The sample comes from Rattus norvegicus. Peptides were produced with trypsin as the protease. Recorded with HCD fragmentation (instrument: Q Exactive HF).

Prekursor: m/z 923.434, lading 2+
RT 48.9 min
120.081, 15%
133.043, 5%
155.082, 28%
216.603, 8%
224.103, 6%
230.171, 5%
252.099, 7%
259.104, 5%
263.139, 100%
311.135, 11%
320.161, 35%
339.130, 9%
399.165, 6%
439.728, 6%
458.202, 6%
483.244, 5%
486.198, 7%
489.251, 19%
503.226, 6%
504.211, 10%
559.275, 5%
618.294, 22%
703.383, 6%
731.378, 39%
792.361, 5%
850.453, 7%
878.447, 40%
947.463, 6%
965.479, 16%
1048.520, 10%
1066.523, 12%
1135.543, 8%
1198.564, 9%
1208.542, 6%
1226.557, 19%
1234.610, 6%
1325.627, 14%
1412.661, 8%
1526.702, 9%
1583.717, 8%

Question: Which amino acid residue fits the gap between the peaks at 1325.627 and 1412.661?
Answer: Between the peaks lies a gap of 87.034, matching serine (S), for which the residue mass is 87.032.

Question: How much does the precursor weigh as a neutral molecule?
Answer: The calculation (m/z − 1.00728) × 2 returns 1844.853 Da.

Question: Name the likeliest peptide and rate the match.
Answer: [+229.1629]-GSDELFSTC[+57.0215]VSNGPF (99%)

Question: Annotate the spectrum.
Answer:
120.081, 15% imm(F)
133.043, 5% imm(C(cam))
155.082, 28% internal-GP
216.603, 8% none
224.103, 6% none
230.171, 5% whole tag
252.099, 7% none
259.104, 5% internal-SNG
263.139, 100% y2+
311.135, 11% none
320.161, 35% y3+
339.130, 9% none
399.165, 6% none
439.728, 6% none
458.202, 6% none
483.244, 5% none
486.198, 7% none
489.251, 19% b3+
503.226, 6% y5-H2O+
504.211, 10% y5-NH3+
559.275, 5% none
618.294, 22% b4+
703.383, 6% a5+
731.378, 39% b5+
792.361, 5% none
850.453, 7% a6+
878.447, 40% b6+
947.463, 6% b7-H2O+
965.479, 16% b7+
1048.520, 10% b8-H2O+
1066.523, 12% b8+
1135.543, 8% none
1198.564, 9% a9+
1208.542, 6% b9-H2O+
1226.557, 19% b9+
1234.610, 6% none
1325.627, 14% b10+
1412.661, 8% b11+
1526.702, 9% b12+
1583.717, 8% b13+

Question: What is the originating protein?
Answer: Polypyrimidine tract-binding protein 1 (Ptbp1, Q00438), residues 15 to 29.

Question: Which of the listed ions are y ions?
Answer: y2 and y3.

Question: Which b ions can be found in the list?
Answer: b3, b4, b5, b6, b7, b8, b9, b10, b11, b12 and b13.